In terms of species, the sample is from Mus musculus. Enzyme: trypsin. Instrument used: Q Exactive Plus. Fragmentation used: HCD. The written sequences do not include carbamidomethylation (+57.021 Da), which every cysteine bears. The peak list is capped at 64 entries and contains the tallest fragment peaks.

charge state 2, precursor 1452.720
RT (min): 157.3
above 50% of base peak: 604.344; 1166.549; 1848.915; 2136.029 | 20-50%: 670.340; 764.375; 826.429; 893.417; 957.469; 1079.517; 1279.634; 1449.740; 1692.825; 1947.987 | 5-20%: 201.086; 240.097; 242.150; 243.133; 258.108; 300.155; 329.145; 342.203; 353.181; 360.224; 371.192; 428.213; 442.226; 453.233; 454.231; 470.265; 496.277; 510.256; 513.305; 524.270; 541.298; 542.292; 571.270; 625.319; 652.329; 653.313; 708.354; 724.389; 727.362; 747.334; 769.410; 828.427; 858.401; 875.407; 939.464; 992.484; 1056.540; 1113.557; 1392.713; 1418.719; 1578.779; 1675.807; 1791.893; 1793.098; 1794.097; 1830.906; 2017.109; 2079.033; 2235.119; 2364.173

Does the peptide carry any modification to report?
No, none to report.

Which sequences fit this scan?
VAEQLEVGMVGVNEGLISSVECPFGGVK
Reliability: 0.90
Also possible: none close

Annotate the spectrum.
* 360.22 = y4
* 604.34 = y6
* 764.38 = y7
* 893.42 = y8
* 992.48 = y9
* 1079.52 = y10
* 1166.55 = y11
* 1279.63 = y12
* 1392.71 = y13
* 1449.74 = y14
* 1578.78 = y15
* 1692.83 = y16
* 1791.89 = y17
* 1848.92 = y18
* 1947.99 = y19
* 2079.03 = y20
* 2136.03 = y21
* 2235.12 = y22
* 2364.17 = y23
* 300.16 = b3
* 428.21 = b4
* 541.30 = b5
* 670.34 = b6
* 769.41 = b7
* 826.43 = b8
* 957.47 = b9
* 1056.54 = b10
* 1113.56 = b11
* 875.41 = y8-H2O
* 1675.81 = y16-NH3
* 1830.91 = y18-H2O
* 524.27 = b5-NH3
* 652.33 = b6-H2O
* 653.31 = b6-NH3
* 939.46 = b9-H2O
* 513.31 = a5
* 201.09 = internal-AE
* 240.10 = internal-EQ-H2O
* 242.15 = internal-QL
* 243.13 = internal-LE
* 258.11 = internal-EQ
* 329.15 = internal-AEQ
* 342.20 = internal-LEV
* 353.18 = internal-EQL-H2O
* 371.19 = internal-EQL
* 442.23 = internal-AEQL

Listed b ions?
b3, b4, b5, b6, b7, b8, b9, b10 and b11.